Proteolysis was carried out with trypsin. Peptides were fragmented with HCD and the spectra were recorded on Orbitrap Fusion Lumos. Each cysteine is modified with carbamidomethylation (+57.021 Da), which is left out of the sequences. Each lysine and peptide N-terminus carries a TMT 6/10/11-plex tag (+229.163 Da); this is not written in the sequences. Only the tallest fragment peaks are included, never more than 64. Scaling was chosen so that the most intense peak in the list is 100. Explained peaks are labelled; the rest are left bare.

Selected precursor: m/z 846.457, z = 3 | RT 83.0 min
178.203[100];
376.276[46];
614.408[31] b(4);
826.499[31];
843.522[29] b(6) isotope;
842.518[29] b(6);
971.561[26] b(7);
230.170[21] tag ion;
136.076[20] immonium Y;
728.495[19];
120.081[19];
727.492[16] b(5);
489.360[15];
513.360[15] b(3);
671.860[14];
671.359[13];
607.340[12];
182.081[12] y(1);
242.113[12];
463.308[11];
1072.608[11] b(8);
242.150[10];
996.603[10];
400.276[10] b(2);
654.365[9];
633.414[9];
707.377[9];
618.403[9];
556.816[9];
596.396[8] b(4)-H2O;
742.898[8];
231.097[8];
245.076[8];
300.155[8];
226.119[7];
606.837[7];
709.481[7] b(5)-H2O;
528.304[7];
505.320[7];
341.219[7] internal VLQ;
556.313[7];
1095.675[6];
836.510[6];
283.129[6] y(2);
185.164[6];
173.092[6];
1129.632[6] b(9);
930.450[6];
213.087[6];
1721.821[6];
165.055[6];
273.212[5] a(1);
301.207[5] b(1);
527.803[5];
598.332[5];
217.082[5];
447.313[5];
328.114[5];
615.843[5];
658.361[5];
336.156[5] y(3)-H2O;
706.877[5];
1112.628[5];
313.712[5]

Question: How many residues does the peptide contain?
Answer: 23 amino acid residues.

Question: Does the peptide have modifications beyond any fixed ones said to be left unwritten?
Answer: No.

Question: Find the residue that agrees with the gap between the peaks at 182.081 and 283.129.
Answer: gap=101.048; residue=threonine (T); residue mass=101.048

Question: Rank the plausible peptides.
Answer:
1. AVLTIDETGTEAAAATVLQVATY - confident

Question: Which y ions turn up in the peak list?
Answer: y1 and y2.

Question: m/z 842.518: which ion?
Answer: Assignment for m/z 842.518: b(6), i.e. the first 6 residues (AVLTID), charge 1+.

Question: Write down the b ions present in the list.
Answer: b1, b2, b3, b4, b5, b6, b7, b8 and b9.

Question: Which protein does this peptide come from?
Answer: Alpha-1-antitrypsin 1-4 (Serpina1d, Q00897), residues 355 to 377.